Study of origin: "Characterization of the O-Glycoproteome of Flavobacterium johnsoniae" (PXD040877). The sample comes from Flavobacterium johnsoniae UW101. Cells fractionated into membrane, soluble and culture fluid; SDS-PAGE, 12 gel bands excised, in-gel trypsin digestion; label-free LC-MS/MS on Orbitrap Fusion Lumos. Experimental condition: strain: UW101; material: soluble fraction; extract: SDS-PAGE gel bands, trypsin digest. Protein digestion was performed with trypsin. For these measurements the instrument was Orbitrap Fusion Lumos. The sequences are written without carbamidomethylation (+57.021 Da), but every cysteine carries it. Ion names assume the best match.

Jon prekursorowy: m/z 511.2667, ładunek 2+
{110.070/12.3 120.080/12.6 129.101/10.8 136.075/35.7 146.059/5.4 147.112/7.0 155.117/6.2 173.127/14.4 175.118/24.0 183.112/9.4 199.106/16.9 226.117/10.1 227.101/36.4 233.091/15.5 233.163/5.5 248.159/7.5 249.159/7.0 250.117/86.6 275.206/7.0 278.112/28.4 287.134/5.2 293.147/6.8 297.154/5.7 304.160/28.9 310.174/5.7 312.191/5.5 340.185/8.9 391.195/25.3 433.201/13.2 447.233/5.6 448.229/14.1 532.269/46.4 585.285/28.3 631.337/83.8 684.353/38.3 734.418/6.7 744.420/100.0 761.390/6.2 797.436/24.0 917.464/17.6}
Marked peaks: 175.118 y1+; 304.160 y2+; 433.201 y3+; 532.269 y4+; 631.337 y5+; 744.420 y6+; 278.112 b2+; 391.195 b3+; 287.134 y2-NH3+; 250.117 a2+; 136.075 immonium Y
Best match: NYLVVEER
P(correct): 99%
Modifications: none | Precursor mass error: -5.0 ppm | Explained intensity: 57% | Cleavages seen: 6 of 7 | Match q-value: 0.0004 | Protein match: Proline-specific endopeptidase (Fjoh_2556, A5FGU1) | Position in protein: 330-337 | Taxon: Flavobacterium johnsoniae | Precursor neutral mass: 1020.519 Da | Order not fixed by the main ion series: N1-Y2